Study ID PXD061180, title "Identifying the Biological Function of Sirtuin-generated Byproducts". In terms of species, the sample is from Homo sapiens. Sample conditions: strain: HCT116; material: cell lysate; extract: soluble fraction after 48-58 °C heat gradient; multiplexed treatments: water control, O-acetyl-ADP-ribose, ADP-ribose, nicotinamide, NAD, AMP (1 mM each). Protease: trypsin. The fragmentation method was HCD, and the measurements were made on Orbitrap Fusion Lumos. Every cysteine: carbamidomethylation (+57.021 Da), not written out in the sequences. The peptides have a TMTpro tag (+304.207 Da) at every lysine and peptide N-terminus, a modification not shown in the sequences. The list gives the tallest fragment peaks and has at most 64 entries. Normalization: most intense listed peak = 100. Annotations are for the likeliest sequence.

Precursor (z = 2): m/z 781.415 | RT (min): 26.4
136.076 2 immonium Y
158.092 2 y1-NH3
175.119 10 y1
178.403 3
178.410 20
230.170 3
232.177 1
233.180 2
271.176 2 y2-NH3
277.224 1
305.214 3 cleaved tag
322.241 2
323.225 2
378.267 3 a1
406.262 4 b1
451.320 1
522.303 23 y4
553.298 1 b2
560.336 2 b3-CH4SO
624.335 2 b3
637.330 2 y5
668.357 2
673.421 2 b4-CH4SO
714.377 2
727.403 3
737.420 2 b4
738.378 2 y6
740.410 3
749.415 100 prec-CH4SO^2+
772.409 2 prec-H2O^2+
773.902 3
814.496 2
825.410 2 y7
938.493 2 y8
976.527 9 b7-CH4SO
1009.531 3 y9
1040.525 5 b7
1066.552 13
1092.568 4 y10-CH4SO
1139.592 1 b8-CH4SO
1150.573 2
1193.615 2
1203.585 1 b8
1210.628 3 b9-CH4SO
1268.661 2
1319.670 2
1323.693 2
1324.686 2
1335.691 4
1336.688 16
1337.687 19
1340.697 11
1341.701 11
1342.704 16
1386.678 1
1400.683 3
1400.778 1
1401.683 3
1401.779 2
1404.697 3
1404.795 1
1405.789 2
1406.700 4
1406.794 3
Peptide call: TM(ox)ALSTDYALR (prob. 0.99)
Modifications: oxidation on M2
Explained intensity: 52%
Backbone bonds with an ion: 9 of 10
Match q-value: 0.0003
Source protein: Notchless protein homolog 1 (NLE1, Q9NVX2)
Peptide ends: one end was not made by the enzyme
Order not shown by the fragments: A9-L10